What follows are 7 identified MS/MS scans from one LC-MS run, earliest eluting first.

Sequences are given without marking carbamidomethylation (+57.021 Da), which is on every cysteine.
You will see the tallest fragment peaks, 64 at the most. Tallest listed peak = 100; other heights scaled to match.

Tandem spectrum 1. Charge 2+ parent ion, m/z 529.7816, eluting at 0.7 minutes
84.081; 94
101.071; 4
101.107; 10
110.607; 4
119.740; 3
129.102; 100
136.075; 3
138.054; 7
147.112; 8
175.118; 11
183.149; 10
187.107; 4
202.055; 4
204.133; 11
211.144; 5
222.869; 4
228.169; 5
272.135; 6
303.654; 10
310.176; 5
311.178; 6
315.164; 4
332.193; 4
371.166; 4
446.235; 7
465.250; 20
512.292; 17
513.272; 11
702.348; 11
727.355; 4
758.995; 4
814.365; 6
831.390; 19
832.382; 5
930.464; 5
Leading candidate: KVEGAQNQGK [99%]
Mass error: -2.8 ppm | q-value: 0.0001 | Source protein: Ribosome-binding protein 1 (RRBP1, Q9P2E9) | Order not fixed by the main ion series: G4-Q6
Fragment ions: immonium K-NH3 84.081, immonium Q 101.071, a1 101.107, y1-H2O 129.102, y1 147.112, y2-NH3 187.107, y2 204.133, b2-NH3 211.144, b2 228.169, y3-NH3 315.164, y3 332.193, int QNQ 371.166, y4 446.235, y7 702.348, y8-NH3 814.365, y8 831.390, y9 930.464

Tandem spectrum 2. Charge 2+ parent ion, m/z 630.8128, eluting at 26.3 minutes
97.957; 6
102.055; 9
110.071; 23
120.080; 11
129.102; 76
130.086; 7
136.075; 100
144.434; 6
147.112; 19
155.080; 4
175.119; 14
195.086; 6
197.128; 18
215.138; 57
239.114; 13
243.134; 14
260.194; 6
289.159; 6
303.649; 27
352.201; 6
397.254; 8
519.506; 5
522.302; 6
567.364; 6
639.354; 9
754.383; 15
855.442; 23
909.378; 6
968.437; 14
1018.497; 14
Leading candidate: ELYTDNQHLK [99%]
Mass error: -2.8 ppm | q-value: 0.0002 | Source protein: CDK5 regulatory subunit-associated protein 2 (CDK5RAP2, Q96SN8) | Order not fixed by the main ion series: E1-L2, Y3-T4, N6-Q7
Fragment ions: a1 102.055, immonium H 110.071, y1-H2O 129.102, y1-NH3 130.086, immonium Y 136.075, y1 147.112, a2 215.138, b2 243.134, y2 260.194, y3 397.254, y5 639.354, y6 754.383, y8 1018.497

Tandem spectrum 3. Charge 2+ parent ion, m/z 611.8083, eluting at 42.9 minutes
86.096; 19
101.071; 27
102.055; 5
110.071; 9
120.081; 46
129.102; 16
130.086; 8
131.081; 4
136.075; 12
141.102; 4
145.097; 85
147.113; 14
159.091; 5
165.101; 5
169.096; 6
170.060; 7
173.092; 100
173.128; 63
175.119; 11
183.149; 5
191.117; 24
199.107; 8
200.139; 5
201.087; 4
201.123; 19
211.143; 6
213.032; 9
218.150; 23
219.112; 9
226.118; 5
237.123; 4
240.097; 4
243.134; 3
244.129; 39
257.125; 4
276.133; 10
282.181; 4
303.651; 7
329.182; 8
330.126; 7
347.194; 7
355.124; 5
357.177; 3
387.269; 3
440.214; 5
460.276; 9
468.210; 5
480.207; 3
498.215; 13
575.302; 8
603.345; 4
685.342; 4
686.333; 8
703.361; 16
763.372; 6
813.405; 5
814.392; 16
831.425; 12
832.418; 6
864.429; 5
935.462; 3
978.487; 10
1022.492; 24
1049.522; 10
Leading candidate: TVSATCTDVLR [95%]
Mass error: -0.2 ppm | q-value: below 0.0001 | Source protein: Coiled-coil domain-containing protein 14 (CCDC14, Q49A88) | Order not fixed by the main ion series: T1-V2, T7-D8, V9-L10
Fragment ions: immonium L/I 86.096, a2 173.128, y1 175.119, b2 201.123, y3 387.269, y5 603.345, y6 763.372, y7 864.429, y8 935.462, y9 1022.492
Probable second peptide in the scan: TAAFQQDLEAK (2+), giving y1 147.113, b2 173.092, y2 218.150, b3 244.129, y3 347.194, y4 460.276, y5 575.302, y6 703.361, y8 978.487, y9 1049.522

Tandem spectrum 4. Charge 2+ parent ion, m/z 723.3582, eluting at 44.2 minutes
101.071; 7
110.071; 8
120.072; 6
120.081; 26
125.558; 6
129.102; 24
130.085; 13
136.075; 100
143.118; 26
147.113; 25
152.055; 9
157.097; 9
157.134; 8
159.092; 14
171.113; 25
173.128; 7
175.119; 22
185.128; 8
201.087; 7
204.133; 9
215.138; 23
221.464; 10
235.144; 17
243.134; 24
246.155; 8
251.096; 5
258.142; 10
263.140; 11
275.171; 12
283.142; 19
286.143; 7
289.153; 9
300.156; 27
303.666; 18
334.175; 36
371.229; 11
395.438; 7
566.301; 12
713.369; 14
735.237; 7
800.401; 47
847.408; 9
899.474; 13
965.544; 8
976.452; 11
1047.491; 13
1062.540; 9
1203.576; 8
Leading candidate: LEGVAEETDNLQK [99%]
Mass error: -1.9 ppm | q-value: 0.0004 | Source protein: Laminin subunit alpha-1 (LAMA1, P25391) | Order not fixed by the main ion series: L1-E2, E7-L11
Fragment ions: immonium Q 101.071, y1-H2O 129.102, y1-NH3 130.085, y1 147.113, a2 215.138, b2 243.134, y2-NH3 258.142, y2 275.171, b3 300.156, y3-NH3 371.229, y7 847.408, y8 976.452, y9 1047.491, y11 1203.576

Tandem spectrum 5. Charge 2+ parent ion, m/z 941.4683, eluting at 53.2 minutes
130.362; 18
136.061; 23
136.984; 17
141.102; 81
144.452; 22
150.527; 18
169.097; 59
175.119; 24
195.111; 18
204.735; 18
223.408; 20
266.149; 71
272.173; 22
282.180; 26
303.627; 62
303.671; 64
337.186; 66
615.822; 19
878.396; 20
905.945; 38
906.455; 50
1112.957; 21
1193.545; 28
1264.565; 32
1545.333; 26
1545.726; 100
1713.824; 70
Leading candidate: APPAPLAASEVTNSNSAER [90%]
Mass error: -0.4 ppm | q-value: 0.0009 | Source protein: Inner nuclear membrane protein Man1 (LEMD3, Q9Y2U8) | Order not fixed by the main ion series: P5-A7, S9-V11, T12-E18
Fragment ions: a2 141.102, b2 169.097, y1 175.119, int PP 195.111, b3 266.149, int APL 282.180, b4 337.186, y8 878.396, y18++ 905.945, y11 1193.545, y12 1264.565, y15 1545.726, y17 1713.824

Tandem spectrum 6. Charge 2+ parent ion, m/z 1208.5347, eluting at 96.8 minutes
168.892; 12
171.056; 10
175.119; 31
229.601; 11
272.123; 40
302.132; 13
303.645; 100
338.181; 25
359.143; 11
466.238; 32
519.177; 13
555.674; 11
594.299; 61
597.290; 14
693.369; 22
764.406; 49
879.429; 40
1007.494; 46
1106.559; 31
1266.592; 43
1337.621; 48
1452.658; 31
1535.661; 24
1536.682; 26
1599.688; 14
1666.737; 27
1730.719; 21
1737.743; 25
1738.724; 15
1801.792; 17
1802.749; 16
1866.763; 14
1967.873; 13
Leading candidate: DGVLTEAMM(ox)DACVQDAVQQYR [95%]
Mass error: +1.8 ppm | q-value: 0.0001 | Source protein: ATPase family AAA domain-containing protein 3B (ATAD3B, Q5T9A4) | Order not fixed by the main ion series: D1-V3, L4-E6
Fragment ions: y1 175.119, b3 272.123, int TEA 302.132, y2 338.181, y3 466.238, y4 594.299, b6-H2O 597.290, y5 693.369, y6 764.406, y7 879.429, y8 1007.494, y9 1106.559, y10 1266.592, y11 1337.621, y12 1452.658, y13 1599.688, y14-CH4SO 1666.737, y14 1730.719, y15 1801.792

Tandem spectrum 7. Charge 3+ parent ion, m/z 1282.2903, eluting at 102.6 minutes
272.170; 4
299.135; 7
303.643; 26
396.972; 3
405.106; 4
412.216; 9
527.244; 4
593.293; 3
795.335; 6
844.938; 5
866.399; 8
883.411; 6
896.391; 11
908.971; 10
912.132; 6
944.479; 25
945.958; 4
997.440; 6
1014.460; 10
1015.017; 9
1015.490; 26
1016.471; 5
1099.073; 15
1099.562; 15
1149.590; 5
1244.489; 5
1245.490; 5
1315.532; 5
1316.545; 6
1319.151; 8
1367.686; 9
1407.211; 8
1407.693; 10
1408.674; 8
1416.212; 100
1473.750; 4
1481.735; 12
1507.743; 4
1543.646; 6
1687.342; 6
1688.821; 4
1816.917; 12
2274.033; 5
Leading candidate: ENLDPSNLMPPPNQTPAPDQPFALSTVREESSIPR [90%]
Mass error: -6.4 ppm | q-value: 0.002 | Source protein: Holocytochrome c-type synthase (HCCS, P53701) | Order not fixed by the main ion series: E1-D4, P5-L8, P12-Q14, P16-A17, P18-D19, P21-I33, P34-R35
Fragment ions: y2 272.170, int PSN 299.135, int PSNL 412.216, y15++ 844.938, b8-NH3 866.399, b8 883.411, y16++ 908.971, b9-NH3 997.440, b9 1014.460, y18++ 1015.017, y20++ 1099.073, y21++ 1149.590, y24++ 1319.151, y25++ 1367.686, y26-H2O++ 1407.211, y26-NH3++ 1407.693, y26++ 1416.212, y27++ 1481.735, y31++ 1687.342

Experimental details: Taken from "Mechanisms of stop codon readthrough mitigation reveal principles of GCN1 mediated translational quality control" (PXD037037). Species listed for the study: Caenorhabditis elegans and Homo sapiens. Digestion protease: trypsin. Fragmentation was carried out by HCD, with Q Exactive HF as the instrument.